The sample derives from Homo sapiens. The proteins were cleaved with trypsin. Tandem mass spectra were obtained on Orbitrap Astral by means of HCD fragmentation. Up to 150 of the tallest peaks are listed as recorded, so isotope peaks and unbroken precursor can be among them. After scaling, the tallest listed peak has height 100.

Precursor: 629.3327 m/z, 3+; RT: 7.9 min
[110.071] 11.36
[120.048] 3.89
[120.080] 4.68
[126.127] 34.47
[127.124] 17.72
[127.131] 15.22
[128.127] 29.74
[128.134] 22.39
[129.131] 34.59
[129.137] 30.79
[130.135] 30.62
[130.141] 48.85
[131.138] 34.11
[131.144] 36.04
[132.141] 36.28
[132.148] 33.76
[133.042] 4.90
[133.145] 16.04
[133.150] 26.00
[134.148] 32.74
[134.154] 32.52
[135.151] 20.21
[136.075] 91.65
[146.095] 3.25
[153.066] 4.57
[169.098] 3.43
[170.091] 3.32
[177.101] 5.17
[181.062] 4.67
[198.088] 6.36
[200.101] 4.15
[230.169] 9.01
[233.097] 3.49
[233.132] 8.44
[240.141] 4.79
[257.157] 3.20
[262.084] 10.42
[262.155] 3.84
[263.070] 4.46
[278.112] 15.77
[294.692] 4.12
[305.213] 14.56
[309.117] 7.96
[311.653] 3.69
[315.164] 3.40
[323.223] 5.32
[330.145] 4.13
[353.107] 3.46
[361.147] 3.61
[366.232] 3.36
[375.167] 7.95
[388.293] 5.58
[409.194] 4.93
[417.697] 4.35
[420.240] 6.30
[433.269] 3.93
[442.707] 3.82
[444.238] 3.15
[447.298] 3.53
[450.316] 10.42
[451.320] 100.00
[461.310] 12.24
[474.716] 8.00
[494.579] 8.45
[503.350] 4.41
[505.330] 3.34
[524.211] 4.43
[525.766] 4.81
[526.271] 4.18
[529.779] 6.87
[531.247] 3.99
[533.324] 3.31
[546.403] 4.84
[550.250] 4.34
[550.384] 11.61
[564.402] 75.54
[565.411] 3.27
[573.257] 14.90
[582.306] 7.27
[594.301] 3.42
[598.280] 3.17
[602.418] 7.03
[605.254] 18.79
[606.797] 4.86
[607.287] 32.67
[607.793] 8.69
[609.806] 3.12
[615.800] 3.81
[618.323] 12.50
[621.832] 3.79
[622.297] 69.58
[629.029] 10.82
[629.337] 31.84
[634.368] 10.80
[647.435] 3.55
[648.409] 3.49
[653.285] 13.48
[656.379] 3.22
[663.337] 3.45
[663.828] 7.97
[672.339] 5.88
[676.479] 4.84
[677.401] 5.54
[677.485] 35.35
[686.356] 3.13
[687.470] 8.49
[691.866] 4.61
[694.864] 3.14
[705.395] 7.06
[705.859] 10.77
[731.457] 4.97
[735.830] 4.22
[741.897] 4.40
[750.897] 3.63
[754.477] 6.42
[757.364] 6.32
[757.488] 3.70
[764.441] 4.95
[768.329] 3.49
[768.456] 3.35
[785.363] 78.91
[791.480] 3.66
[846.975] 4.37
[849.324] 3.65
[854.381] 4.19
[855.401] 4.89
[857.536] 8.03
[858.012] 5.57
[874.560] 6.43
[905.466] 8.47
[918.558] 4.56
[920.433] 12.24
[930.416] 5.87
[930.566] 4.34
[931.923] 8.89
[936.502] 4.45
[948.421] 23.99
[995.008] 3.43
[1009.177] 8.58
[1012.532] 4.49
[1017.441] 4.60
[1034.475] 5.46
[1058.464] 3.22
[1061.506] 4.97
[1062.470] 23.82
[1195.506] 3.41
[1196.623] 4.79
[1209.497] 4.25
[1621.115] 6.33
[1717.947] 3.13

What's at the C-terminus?
Residue: lysine (K).

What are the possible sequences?
[+304.2071]-DSDYYNM[+15.9949]LLK[+304.2071]
Posterior probability: 99%

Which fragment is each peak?
126.13 tag reporter, 127.12 tag reporter, 127.13 tag reporter, 128.13 tag reporter, 128.13 tag reporter, 129.13 tag reporter, 129.14 tag reporter, 130.14 tag reporter, 130.14 tag reporter, 131.14 tag reporter, 131.14 tag reporter, 132.14 tag reporter, 132.15 tag reporter, 133.15 tag reporter, 133.15 tag reporter, 134.15 tag reporter, 134.15 tag reporter, 135.15 tag reporter, 136.08 immonium Y, 262.08 internal NM[+15.9949], 278.11 internal YN, 305.21 cleaved tag, 375.17 internal NM[+15.9949]L, 420.24 b1+, 451.32 y1+, 564.40 y2+, 565.41 y2+ iso1, 594.30 a3+, 622.30 b3+, 677.49 y3+, 757.36 a4+, 785.36 b4+, 874.56 y5-CH4SO+, 920.43 a5+, 930.42 b5-H2O+, 948.42 b5+, 1034.48 a6+, 1062.47 b6+, 1209.50 b7+

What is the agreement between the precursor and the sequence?
The m/z should be 629.3336 in theory, so the error is -1.4 ppm.